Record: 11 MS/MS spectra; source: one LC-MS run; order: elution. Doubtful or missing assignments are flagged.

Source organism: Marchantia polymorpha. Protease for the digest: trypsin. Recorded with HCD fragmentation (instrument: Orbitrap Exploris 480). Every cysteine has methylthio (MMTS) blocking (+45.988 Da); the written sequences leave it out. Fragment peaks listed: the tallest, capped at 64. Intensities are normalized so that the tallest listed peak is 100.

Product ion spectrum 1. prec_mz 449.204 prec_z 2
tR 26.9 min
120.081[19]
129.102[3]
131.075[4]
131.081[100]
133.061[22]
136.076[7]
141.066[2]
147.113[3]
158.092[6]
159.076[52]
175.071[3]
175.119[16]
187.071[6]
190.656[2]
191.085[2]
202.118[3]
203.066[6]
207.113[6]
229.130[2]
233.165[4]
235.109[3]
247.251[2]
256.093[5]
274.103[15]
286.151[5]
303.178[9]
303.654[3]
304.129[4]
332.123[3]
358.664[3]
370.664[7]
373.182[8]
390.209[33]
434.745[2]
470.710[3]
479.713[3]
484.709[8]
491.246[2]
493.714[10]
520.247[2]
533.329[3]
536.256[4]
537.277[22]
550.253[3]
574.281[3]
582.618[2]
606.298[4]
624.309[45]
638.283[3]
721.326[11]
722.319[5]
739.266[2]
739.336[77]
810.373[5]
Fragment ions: 120.081 (Imm-F), 131.081 (a2), 141.066 (b2-H2O), 158.092 (y1-NH3), 159.076 (b2), 175.071 (internal-DS-CO), 175.119 (y1), 187.071 (internal-AD), 203.066 (internal-DS), 207.113 (internal-SF-CO), 229.130 (y2-NH3), 235.109 (internal-SF), 256.093 (b3-H2O), 274.103 (b3), 286.151 (y3-NH3), 303.178 (y3), 303.654 (y6-H2O++), 373.182 (y4-NH3), 390.209 (y4), 520.247 (y5-NH3), 537.277 (y5), 606.298 (y6-H2O), 624.309 (y6), 721.326 (y7-H2O), 739.336 (y7), 810.373 (y8)
Best candidate: SADSFSGAR
Probability correct: 0.99
Other contenders: none
Protein's organism: Marchantia polymorpha
Precursor neutral mass: 896.393 Da
Peptide ends: one end was not made by the enzyme

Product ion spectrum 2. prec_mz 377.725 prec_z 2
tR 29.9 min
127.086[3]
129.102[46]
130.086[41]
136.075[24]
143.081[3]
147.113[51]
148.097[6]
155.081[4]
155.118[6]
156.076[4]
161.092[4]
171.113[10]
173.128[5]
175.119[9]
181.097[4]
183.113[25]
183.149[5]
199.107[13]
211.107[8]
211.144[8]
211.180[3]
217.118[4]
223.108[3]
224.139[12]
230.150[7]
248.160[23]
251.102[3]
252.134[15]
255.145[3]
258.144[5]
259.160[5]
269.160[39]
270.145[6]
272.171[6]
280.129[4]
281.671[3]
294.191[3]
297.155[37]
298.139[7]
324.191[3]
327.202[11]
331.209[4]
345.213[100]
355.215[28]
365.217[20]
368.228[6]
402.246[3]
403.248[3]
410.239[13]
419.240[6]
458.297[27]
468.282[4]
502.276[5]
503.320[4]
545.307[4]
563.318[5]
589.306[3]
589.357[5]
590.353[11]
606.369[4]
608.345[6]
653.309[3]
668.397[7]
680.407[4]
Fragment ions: 129.102 (y1-H2O), 130.086 (y1-NH3), 147.113 (y1), 155.118 (internal-T[-18.0106]V-CO), 171.113 (internal-PT-CO), 181.097 (internal-PT-H2O), 183.113 (internal-T[-18.0106]V), 183.149 (internal-IP-CO), 199.107 (internal-PT), 211.144 (internal-IP), 230.150 (y2-H2O), 248.160 (y2), 269.160 (a3), 280.129 (b3-NH3), 297.155 (b3), 327.202 (y3-H2O), 345.213 (y3), 410.239 (b4), 458.297 (y4), 608.345 (b6)
Best candidate: NT[-18.0106]VIPTK
Probability correct: 0.80
Other contenders: PQALPTK [0.10]; something else [0.10]
The evidence is split between these peptides.
Precursor neutral mass: 753.435 Da

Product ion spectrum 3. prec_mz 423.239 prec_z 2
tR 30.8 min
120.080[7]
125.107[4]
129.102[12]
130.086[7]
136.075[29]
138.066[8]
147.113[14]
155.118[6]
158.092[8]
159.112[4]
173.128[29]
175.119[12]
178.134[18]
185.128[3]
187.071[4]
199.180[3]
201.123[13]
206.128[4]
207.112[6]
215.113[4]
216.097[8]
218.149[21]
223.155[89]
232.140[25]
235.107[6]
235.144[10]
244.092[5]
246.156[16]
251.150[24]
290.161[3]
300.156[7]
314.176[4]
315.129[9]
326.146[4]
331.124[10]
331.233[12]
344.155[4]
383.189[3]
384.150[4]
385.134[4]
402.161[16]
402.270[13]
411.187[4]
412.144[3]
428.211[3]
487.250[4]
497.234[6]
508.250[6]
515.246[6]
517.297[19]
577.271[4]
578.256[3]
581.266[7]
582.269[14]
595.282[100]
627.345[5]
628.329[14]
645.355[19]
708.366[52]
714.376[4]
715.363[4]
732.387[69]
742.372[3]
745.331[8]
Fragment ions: 129.102 (y1-H2O), 130.086 (y1-NH3), 147.113 (y1), 173.128 (a2), 201.123 (b2), 218.149 (y2), 300.156 (internal-DAL), 314.176 (y6-H2O++), 315.129 (internal-QDA), 331.124 (internal-SQD), 331.233 (y3), 402.161 (internal-SQDA), 402.270 (y4), 428.211 (internal-QDAL), 487.250 (a5), 497.234 (b5-H2O), 515.246 (b5), 517.297 (y5), 627.345 (y6-H2O), 628.329 (b6), 645.355 (y6), 714.376 (y7-H2O), 715.363 (y7-NH3), 732.387 (y7)
Best candidate: LSQDALAK
Probability correct: 0.99
Other contenders: none
Precursor neutral mass: 844.463 Da
Peptide ends: one end was not made by the enzyme

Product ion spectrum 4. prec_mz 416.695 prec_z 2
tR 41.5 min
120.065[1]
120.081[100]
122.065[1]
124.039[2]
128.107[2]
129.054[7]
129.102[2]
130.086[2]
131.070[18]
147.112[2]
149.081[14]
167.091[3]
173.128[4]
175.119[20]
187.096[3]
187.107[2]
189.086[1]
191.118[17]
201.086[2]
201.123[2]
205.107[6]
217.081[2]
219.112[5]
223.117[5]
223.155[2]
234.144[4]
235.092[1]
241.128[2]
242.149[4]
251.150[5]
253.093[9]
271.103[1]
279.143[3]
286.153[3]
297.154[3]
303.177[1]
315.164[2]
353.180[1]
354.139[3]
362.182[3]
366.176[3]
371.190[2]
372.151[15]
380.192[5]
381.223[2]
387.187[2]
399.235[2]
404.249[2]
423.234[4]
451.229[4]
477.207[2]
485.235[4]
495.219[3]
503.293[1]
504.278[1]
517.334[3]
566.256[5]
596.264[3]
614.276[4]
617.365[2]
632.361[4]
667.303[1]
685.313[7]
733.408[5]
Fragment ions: 120.065 (y1), 120.081 (Imm-F), 191.118 (a2), 201.086 (internal-AE), 217.081 (y2-H2O), 219.112 (b2), 223.155 (internal-LH-CO), 235.092 (y2), 251.150 (internal-LH), 253.093 (internal-HD), 354.139 (y3-H2O), 362.182 (internal-ELH-H2O), 366.176 (internal-LHD), 372.151 (y3), 380.192 (internal-ELH), 451.229 (internal-AELH), 485.235 (y4), 495.219 (internal-ELHD), 596.264 (y5-H2O), 614.276 (y5), 667.303 (y6-H2O), 685.313 (y6)
Best candidate: FAELHDT
Probability correct: 0.99
Other contenders: none
Protein's organism: Marchantia polymorpha
Precursor neutral mass: 831.375 Da
Peptide ends: one end was not made by the enzyme

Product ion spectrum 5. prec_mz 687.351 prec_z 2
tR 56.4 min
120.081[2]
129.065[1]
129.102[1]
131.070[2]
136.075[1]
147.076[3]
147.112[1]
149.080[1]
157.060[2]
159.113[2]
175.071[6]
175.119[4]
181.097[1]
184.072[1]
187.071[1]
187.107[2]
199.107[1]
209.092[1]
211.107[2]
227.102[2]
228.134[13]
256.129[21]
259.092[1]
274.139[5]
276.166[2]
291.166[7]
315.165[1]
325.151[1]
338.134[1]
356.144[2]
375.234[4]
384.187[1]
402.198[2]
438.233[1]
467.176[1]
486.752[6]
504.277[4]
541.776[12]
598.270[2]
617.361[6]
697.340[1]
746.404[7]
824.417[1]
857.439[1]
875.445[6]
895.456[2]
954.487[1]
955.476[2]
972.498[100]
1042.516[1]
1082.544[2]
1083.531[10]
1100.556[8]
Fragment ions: 147.076 (a2), 157.060 (b2-H2O), 159.113 (internal-SV-CO), 175.071 (b2), 175.119 (y1), 187.107 (internal-SV), 199.107 (internal-PE-CO), 209.092 (internal-PE-H2O), 227.102 (internal-PE), 228.134 (internal-VQ), 256.129 (b3-H2O), 259.092 (internal-EE), 274.139 (b3), 276.166 (y2), 315.165 (internal-SVQ), 338.134 (internal-PEE-H2O), 356.144 (internal-PEE), 375.234 (y3), 384.187 (b4-H2O), 402.198 (b4), 486.752 (y8++), 504.277 (y4), 541.776 (y9-H2O++), 598.270 (internal-PEELE), 617.361 (y5), 697.340 (internal-PEELEV), 746.404 (y6), 857.439 (y7-H2O), 875.445 (y7), 954.487 (y8-H2O), 955.476 (y8-NH3), 972.498 (y8), 1082.544 (y9-H2O), 1083.531 (y9-NH3), 1100.556 (y9)
Best candidate: SSVQPEELEVTR
Probability correct: 0.90
Other contenders: none
Protein's organism: Marchantia polymorpha
Precursor neutral mass: 1372.687 Da
Peptide ends: one end was not made by the enzyme

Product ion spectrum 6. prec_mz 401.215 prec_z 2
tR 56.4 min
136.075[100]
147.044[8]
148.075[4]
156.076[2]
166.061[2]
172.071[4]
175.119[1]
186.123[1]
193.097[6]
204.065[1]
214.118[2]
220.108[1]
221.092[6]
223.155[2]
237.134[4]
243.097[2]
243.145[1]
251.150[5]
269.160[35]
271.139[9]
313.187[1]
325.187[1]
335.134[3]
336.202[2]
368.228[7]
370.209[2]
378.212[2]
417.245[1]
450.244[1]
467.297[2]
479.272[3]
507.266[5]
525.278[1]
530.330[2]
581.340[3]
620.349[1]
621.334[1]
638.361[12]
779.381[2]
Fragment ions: 136.075 (Imm-Y), 172.071 (internal-GN), 186.123 (internal-NV-CO), 193.097 (a2), 214.118 (internal-NV), 221.092 (b2), 237.134 (internal-VH), 251.150 (y2-H2O), 269.160 (y2), 271.139 (internal-GNV), 313.187 (internal-NVV), 335.134 (b3), 336.202 (internal-VVH), 368.228 (y3), 370.209 (internal-GNVV), 450.244 (internal-NVVH), 467.297 (y4), 581.340 (y5), 621.334 (y6-NH3), 638.361 (y6)
Best candidate: YGNVVHL
Probability correct: 0.99
Other contenders: none
Protein's organism: Marchantia polymorpha
Precursor neutral mass: 800.415 Da
Peptide ends: one end was not made by the enzyme

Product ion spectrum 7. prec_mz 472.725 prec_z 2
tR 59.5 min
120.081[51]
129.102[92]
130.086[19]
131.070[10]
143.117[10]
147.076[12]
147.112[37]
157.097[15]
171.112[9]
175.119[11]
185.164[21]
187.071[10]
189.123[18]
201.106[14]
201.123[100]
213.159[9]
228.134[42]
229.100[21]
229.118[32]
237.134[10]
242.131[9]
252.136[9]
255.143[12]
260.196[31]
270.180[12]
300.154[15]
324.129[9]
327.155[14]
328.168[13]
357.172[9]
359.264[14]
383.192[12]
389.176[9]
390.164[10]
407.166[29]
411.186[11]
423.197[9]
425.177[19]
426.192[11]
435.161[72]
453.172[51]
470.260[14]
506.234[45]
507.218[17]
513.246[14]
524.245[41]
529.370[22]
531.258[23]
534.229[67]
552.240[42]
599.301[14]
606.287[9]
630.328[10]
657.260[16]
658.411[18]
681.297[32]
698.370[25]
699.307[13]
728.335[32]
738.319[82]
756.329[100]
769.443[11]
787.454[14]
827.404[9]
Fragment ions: 120.081 (Imm-F), 171.112 (y2-H2O), 187.071 (b2), 189.123 (y2), 228.134 (y3-H2O), 324.129 (internal-GEH), 423.197 (internal-GEHV), 425.177 (a4), 435.161 (b4-H2O), 453.172 (b4), 513.246 (internal-EHVF), 524.245 (a5), 534.229 (b5-H2O), 552.240 (b5), 681.297 (b6-H2O), 699.307 (b6), 728.335 (a7), 738.319 (b7-H2O), 756.329 (b7)
Best candidate: EGEHVFGVA
Probability correct: 0.99
Other contenders: none
Precursor neutral mass: 943.435 Da
Peptide ends: one end was not made by the enzyme

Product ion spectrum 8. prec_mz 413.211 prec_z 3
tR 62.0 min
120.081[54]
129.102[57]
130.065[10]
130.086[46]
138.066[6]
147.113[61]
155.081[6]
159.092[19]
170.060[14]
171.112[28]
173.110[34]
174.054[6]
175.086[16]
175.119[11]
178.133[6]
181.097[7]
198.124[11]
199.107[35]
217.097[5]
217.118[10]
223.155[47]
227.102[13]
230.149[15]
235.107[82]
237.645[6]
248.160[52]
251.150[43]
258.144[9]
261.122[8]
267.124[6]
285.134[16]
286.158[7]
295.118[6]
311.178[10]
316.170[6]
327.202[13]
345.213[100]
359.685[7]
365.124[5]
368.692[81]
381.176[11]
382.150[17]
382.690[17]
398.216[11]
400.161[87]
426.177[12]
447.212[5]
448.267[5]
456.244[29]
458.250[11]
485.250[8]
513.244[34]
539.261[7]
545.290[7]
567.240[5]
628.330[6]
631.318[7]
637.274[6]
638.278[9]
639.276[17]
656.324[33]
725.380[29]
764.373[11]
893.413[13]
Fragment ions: 120.081 (Imm-F), 129.102 (y1-H2O), 130.086 (y1-NH3), 147.113 (y1), 155.081 (internal-T[-18.0106]A), 171.112 (internal-PT-CO), 173.110 (y3++), 181.097 (internal-PT[-18.0106]), 199.107 (internal-PT), 223.155 (internal-HL-CO), 227.102 (internal-EP), 230.149 (y2-H2O), 235.107 (a2), 248.160 (y2), 251.150 (internal-HL), 285.134 (internal-FH), 327.202 (y3-H2O), 345.213 (y3), 381.176 (internal-PT[-18.0106]AE), 382.150 (b3-H2O), 382.690 (b7++), 398.216 (internal-FHL), 400.161 (b3), 447.212 (b8++), 456.244 (y4-H2O), 485.250 (a4), 513.244 (b4), 545.290 (y5), 628.330 (y6), 725.380 (y7), 764.373 (b7), 893.413 (b8)
Best candidate: DFHLPT[-18.0106]AEPTK
Probability correct: 0.85
Other contenders: something else [0.15]
Precursor neutral mass: 1236.611 Da

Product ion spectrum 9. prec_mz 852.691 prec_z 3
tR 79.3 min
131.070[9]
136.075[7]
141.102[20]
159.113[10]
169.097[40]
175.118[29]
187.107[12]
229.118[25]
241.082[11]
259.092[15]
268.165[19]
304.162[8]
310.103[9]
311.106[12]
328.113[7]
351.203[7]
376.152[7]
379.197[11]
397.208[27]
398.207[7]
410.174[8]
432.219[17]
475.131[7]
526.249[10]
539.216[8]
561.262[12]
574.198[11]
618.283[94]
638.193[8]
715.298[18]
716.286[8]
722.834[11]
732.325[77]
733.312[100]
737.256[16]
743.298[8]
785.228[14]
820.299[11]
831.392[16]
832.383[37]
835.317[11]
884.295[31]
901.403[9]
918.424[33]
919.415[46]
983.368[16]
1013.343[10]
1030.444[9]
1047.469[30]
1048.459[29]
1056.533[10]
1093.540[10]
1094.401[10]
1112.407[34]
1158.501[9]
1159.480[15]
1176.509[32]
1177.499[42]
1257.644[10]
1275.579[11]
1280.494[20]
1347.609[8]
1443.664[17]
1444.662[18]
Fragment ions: 136.075 (Imm-Y), 141.102 (internal-PA-CO), 169.097 (internal-PA), 175.118 (y1), 187.107 (a2), 229.118 (internal-VE), 241.082 (internal-EE-H2O), 259.092 (internal-EE), 268.165 (internal-PAV), 304.162 (y2), 311.106 (internal-YM[+15.9949]), 376.152 (internal-M[+15.9949]VE), 397.208 (internal-VEPA), 410.174 (internal-YM[+15.9949]V), 432.219 (y3), 475.131 (internal-DDDE), 526.249 (internal-PAVEE), 539.216 (internal-EYM[+15.9949]V), 561.262 (y4), 574.198 (b5), 618.283 (y5), 715.298 (y6-H2O), 716.286 (y6-NH3), 722.834 (y13++), 733.312 (y6), 737.256 (b6), 820.299 (b7-CH4SO), 832.383 (y7), 884.295 (b7), 901.403 (y8-H2O), 919.415 (y8), 983.368 (b8), 1030.444 (y9-H2O), 1047.469 (y18-H2O++), 1048.459 (y9), 1094.401 (b9-H2O), 1112.407 (b9), 1159.480 (y10-H2O), 1177.499 (y10), 1280.494 (b11), 1347.609 (y12), 1444.662 (y13)
Best candidate: VDDDEYM[+15.9949]VEPAVEESVN[+0.9840]GEQER
Probability correct: 0.95
Other contenders: none
Precursor neutral mass: 2555.051 Da

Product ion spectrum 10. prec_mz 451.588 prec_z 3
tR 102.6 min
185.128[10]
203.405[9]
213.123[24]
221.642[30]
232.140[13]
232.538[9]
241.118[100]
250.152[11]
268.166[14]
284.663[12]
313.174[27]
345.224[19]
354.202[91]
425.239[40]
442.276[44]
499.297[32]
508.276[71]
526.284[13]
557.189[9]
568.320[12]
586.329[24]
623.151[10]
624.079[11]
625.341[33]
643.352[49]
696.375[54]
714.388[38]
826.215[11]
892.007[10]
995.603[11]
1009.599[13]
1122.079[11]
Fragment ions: 185.128 (internal-LA), 213.123 (a2), 221.642 (y4++), 232.140 (y2), 241.118 (b2), 250.152 (y5++), 268.166 (internal-GPL), 284.663 (y6-H2O++), 313.174 (y7-H2O++), 345.224 (y3), 354.202 (b3), 425.239 (b4), 442.276 (y4), 499.297 (y5), 508.276 (b5-H2O), 526.284 (b5), 568.320 (y6-H2O), 586.329 (y6), 625.341 (y7-H2O), 643.352 (y7), 696.375 (y8-H2O), 714.388 (y8)
Best candidate: [+26.0157]-VDLATIAGSGPLGR
Probability correct: 0.90
Other contenders: none
Precursor neutral mass: 1351.742 Da

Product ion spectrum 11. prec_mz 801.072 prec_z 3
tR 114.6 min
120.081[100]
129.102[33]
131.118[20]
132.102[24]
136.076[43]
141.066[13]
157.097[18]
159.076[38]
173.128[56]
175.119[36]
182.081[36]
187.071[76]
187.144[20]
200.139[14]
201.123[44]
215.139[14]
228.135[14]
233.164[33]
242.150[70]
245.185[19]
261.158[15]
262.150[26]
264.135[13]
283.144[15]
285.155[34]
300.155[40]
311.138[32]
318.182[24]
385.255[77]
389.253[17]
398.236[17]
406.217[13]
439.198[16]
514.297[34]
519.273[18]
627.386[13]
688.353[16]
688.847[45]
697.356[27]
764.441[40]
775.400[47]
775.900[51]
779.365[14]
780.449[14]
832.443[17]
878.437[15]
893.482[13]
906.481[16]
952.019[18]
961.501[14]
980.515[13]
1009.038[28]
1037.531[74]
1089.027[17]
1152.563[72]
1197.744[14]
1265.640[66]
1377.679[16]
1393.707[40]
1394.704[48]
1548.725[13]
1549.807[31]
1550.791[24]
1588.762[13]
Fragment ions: 120.081 (Imm-F), 129.102 (internal-GV-CO), 136.076 (Imm-Y), 157.097 (internal-GV), 159.076 (a2), 175.119 (y1), 187.071 (b2), 200.139 (internal-VQ-CO), 228.135 (internal-VQ), 233.164 (internal-FI-CO), 242.150 (internal-QL), 261.158 (internal-FI), 283.144 (internal-YF-CO), 285.155 (internal-GVQ), 300.155 (b3), 311.138 (internal-YF), 318.182 (internal-FIG), 385.255 (y3), 398.236 (internal-IGVQ), 514.297 (y4), 519.273 (y9++), 627.386 (y5), 688.353 (y12-H2O++), 688.847 (y12-NH3++), 697.356 (y12++), 764.441 (y6), 775.400 (y14++), 775.900 (y14++ iso1), 893.482 (y7), 980.515 (y8), 1037.531 (y9), 1152.563 (y10), 1265.640 (y11), 1393.707 (y12), 1394.704 (y12 iso1), 1549.807 (y14)
Best candidate: GELQ[+0.9840]YFIGVQLDGSEHIEPIR
Probability correct: 0.80
Other contenders: GELQYFIGVQLDGSEHIEPIR with an M+1 precursor [0.05]; something else [0.15]
Deamidation and a 13C precursor both add about 1 Da.
Protein's organism: Marchantia polymorpha
Precursor neutral mass: 2400.194 Da